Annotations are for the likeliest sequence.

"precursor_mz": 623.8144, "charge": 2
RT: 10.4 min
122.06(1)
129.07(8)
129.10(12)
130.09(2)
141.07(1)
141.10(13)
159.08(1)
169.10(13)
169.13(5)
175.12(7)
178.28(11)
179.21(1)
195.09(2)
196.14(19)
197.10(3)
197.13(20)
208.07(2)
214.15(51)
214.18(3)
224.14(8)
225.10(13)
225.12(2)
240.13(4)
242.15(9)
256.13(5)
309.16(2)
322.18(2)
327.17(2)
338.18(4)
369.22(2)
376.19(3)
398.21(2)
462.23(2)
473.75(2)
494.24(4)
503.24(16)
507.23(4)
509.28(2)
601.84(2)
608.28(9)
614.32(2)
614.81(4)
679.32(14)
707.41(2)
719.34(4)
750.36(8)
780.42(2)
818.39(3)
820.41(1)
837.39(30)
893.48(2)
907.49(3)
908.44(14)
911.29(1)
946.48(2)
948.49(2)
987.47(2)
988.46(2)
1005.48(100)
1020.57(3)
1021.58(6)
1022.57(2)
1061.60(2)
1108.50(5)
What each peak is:
y1: 175.12
y3: 376.19
y4: 507.23
y5: 608.28
y6: 679.32
y7: 750.36
y8: 837.39
y10: 1005.48
y10 2+: 503.24
b2: 242.15
y10-H2O: 987.47
y10-H2O 2+: 494.24
b2-H2O: 224.14
b2-NH3: 225.12
b3-NH3: 322.18
a2: 214.15
parent-H2O 2+: 614.81
int(AS-H2O): 141.07
int(PA-CO): 141.10
int(AS): 159.08
int(PA): 169.10
int(PAS): 256.13
int(PASA): 327.17
int(PASAA): 398.21
y10-H2O M+1: 988.46
Sequences that fit:
#1 QIPASAATMNSR (near certain, 99%)
PTMs: none; Chemical formula: C50H87N17O18S; Mass error: +0.5 ppm; Intensity explained: 64%; Measured neutral mass: 1245.614 Da; Order not fixed by the main ion series: Q1-I2, P3-A4, N10-S11

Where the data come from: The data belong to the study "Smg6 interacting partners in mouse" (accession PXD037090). organism=Mus musculus. Conditions of this sample: material: chromatoid body from testis; genotype: control (Smg6 floxed, Ngn3-Cre negative); extract: DDX4 immunoprecipitation (chromatoid body isolation). The enzyme used for digestion was trypsin. Mass spectrometer LTQ Orbitrap Elite, fragmentation HCD.